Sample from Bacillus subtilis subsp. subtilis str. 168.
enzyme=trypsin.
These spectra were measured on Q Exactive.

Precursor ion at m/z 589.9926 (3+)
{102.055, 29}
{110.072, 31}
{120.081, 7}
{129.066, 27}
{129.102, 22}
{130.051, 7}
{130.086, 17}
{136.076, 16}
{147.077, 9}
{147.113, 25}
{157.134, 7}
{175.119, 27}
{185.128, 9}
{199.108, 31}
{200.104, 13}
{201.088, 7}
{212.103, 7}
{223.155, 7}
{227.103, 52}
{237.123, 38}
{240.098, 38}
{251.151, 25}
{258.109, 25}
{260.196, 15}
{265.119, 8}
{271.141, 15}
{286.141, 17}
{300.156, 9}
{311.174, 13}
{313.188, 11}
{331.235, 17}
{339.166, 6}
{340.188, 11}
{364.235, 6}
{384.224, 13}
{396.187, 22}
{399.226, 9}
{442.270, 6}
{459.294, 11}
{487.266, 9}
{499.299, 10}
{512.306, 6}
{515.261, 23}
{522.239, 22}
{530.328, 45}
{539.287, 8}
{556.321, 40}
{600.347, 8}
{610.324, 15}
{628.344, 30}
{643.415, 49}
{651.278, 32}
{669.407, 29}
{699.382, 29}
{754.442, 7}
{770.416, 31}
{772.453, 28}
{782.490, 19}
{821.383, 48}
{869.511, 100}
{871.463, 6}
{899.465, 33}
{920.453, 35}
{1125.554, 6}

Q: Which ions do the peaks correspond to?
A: {"y(1) +K": 147.113, "y(2) +L": 260.196, "y(3) +A": 331.235, "y(4) +Q": 459.294, "y(5) +A": 530.328, "y(6) +L": 643.415, "y(7) +E": 772.453, "y(8) +P": 869.511, "b(2) +TY": 265.119, "b(4) +LH": 515.261, "b(5) +L": 628.344, "b(6) +A": 699.382, "b(7) +A": 770.416, "b(8) +E": 899.465, "b(10) +PE": 1125.554, "y(1)-H2O": 129.102, "y(1)-NH3": 130.086, "y(4)-NH3": 442.270, "y(7)-H2O": 754.442, "b(5)-H2O": 610.324, "a(2)": 237.123, "a(4)": 487.266, "a(5)": 600.347, "a(8)": 871.463, "int LA-CO": 157.134, "int LA": 185.128, "int EP-CO": 199.108, "int AQ": 200.104, "int AE": 201.088, "int LH-CO": 223.155, "int EP": 227.103, "int LH": 251.151, "int AQA": 271.141, "int LAQ": 313.188, "int PEL": 340.188, "int LHL": 364.235, "int LAQA": 384.224, "imm E": 102.055, "imm H": 110.072, "imm Y": 136.076}

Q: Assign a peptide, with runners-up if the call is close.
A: TYLHLAAEPELAQALK 0.99